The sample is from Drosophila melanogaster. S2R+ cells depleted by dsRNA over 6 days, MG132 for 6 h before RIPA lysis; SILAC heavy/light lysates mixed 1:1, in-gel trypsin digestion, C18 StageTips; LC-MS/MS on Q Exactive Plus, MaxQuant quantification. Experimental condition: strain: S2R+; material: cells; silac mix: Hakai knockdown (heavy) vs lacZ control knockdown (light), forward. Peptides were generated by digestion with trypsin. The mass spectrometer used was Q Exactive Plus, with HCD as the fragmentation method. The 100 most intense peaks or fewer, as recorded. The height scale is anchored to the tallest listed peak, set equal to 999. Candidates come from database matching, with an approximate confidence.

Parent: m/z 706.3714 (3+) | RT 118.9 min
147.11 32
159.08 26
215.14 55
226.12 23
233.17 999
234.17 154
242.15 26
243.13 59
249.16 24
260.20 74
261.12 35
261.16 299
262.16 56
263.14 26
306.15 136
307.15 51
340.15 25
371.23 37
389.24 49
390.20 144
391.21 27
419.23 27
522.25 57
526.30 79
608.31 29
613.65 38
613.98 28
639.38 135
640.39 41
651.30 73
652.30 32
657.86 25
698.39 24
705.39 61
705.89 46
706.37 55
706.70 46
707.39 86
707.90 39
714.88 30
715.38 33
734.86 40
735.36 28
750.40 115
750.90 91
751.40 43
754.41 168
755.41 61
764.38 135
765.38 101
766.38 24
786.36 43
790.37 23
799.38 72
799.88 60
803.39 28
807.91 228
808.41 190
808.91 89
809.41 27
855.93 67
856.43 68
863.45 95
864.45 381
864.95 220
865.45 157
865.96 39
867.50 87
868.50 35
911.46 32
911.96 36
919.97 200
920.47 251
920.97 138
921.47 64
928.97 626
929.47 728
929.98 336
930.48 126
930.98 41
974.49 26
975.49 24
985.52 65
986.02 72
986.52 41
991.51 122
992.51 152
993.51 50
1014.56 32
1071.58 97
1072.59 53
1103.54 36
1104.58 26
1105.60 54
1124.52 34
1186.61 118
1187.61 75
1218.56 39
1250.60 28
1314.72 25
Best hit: FIELDANKDGFIDLHELK (99%)
Modifications: none | Monoisotopic mass: 2116.0841 Da | Mass error: +3.9 ppm | Share of listed intensity explained: 78% | Bonds covered: 17 of 17 | Source protein: Fimbrin (Fim, O61604) | Residues: 23-40
Peak annotations: y1 = 147.11 | y2 = 260.20 | y3 = 389.24 | y4 = 526.30 | y5 = 639.38 | y6 = 754.41 | y7 = 867.50 | y8 = 1014.56 | y9 = 1071.58 | y10 = 1186.61 | y11 = 1314.72 | y11++ = 657.86 | y12++ = 714.88 | y13++ = 750.40 | y14++ = 807.91 | y15++ = 864.45 | y16++ = 928.97 | y17++ = 985.52 | b2 = 261.16 | b3 = 390.20 | b7 = 803.39 | b10 = 1103.54 | b11 = 1250.60 | y3-H2O = 371.23 | y16-H2O++ = 919.97 | y16-NH3++ = 920.47 | b7-NH3 = 786.36 | b15-H2O++ = 855.93 | a2 = 233.17 | prec+++ = 706.37 | int. IE-CO = 215.14 | int. IE = 243.13 | a2 13C = 234.17 | b2 13C = 262.16 | b3 13C = 391.21 | y5 13C = 640.39 | prec+++ 13C = 706.70 | y12++ 13C = 715.38 | y13++ 13C = 750.90 | y13++ 13C2 = 751.40 | y6 13C = 755.41 | y14++ 13C = 808.41 | y14++ 13C2 = 808.91 | y14++ 13C3 = 809.41 | b15-H2O++ 13C = 856.43 | y15++ 13C = 864.95 | y15++ 13C2 = 865.45 | y15++ 13C3 = 865.96 | y7 13C = 868.50 | y16-NH3++ 13C = 920.97 | y16-NH3++ 13C2 = 921.47 | y16++ 13C = 929.47 | y16++ 13C2 = 929.98 | y16++ 13C3 = 930.48 | y17++ 13C = 986.02 | y17++ 13C2 = 986.52 | y9 13C = 1072.59 | y10 13C = 1187.61